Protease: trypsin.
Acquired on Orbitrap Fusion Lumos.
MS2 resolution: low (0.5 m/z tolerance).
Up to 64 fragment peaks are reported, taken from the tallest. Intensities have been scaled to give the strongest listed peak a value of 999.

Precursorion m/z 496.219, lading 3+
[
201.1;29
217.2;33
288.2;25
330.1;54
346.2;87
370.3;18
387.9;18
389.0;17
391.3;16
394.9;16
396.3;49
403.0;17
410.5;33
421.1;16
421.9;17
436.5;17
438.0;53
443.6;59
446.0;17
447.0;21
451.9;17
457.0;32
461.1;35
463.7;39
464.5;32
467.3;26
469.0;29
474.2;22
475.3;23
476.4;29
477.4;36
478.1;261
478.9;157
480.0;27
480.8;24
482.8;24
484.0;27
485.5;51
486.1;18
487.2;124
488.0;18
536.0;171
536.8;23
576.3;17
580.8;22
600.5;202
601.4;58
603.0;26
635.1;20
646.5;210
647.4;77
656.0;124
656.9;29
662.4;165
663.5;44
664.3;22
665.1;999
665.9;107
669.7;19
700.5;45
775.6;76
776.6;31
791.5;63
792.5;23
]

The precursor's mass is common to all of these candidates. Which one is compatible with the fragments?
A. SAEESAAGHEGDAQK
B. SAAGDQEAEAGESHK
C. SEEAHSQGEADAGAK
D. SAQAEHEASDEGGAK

Option A. Ion types: b and y; matched: 11 for A, 4 for B, 8 for C and 9 for D.

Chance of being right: 99%
Peak annotations: b3 (288.2); y3 (346.2); y11++ (536.0); y12++ (600.5); b7 (646.5); y13-H2O++ (656.0); y13++ (665.1); y14++ (700.5)